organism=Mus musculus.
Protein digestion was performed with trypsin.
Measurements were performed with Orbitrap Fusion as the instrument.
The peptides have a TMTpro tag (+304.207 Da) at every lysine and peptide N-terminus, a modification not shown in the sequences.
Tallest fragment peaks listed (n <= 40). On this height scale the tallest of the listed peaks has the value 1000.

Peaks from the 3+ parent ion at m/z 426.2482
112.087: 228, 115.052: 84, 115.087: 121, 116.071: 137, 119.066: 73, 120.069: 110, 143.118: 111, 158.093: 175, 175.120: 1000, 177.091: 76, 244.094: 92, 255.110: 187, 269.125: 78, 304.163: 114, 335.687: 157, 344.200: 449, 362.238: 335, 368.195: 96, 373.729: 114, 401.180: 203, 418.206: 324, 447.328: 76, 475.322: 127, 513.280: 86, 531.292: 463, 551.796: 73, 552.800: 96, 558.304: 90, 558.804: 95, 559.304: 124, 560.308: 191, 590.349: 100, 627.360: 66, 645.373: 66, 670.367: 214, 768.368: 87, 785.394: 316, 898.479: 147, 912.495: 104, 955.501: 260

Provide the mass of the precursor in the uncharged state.
1275.723 Da, which is the difference m/z − 1.00728 multiplied by 3.

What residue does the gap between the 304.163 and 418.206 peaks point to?
Difference 114.043, in line with asparagine (N) (residue mass 114.043).

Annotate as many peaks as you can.
ion	m/z
immonium R-NH3	112.087
y1-NH3	158.093
y1	175.120
int NE	244.094
y2	304.163
y5-NH3^2+	335.687
y5^2+	344.200
b1	362.238
b4^2+	373.729
y3-NH3	401.180
y3	418.206
a2	447.328
b2	475.322
y4-H2O	513.280
y4	531.292
b3	590.349
y5-NH3	670.367
y6-NH3	785.394
y7-NH3	898.479

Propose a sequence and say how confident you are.
GLDRINER, probability 0.99

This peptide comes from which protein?
Protein phosphatase 3 catalytic subunit alpha (Ppp3ca, P63328), residues 475 to 482 (other genes whose proteins hold it: 2).

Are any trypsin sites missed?
1: after R4.